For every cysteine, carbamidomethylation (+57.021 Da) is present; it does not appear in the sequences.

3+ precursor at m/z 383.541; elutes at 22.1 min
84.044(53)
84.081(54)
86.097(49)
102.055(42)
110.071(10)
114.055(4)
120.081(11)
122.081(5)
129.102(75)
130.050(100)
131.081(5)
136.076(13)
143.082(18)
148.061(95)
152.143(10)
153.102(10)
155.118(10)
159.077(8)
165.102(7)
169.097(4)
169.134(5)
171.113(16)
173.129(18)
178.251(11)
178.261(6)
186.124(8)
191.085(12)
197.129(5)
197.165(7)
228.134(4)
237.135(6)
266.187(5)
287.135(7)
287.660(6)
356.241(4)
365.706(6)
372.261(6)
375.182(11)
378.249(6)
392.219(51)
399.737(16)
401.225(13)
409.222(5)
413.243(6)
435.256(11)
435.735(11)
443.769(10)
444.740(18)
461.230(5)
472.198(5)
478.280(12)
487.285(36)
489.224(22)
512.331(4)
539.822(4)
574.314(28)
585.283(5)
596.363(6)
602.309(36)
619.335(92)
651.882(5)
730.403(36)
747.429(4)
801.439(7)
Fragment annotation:
148.06 y1
375.18 b3
489.22 b4
602.31 b5
730.40 b6
365.71 b6++
801.44 b7
401.23 b7++
444.74 b8++
130.05 y1-H2O
472.20 b4-NH3
585.28 b5-NH3
392.22 b7-H2O++
435.74 b8-H2O++
191.09 a2
461.23 a4
574.31 a5
131.08 AS-CO internal
159.08 AS internal
228.13 NL internal
512.33 RNLK internal
84.04 immonium E-H2O
84.08 immonium K-NH3
86.10 immonium L/I
102.06 immonium E
Proposed sequence: SMRNLKASLE
Conf.: 0.99
Competing matches: n/a
Modified residues: none | Formula: C47H85N15O16S | Matched intensity: 58% | Backbone bonds with an ion: 7 of 9 | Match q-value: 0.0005 | From protein: Keratin, type I cytoskeletal 18 (KRT18, P05783) | Residues: 312-321 | Taxon: Homo sapiens | Measured neutral mass: 1147.601 Da | Specificity: one end was not made by the enzyme | Order not fixed by the main ion series: S1-R3

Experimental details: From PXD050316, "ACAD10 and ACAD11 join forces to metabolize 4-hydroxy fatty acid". Sample source (organism): Homo sapiens. Experimental condition: material: cell lysate affinity pull-down; extract: anti-HA pull-down. Cleavage enzyme: Glu-C. Fragmentation by HCD; spectra measured on Orbitrap Fusion Lumos.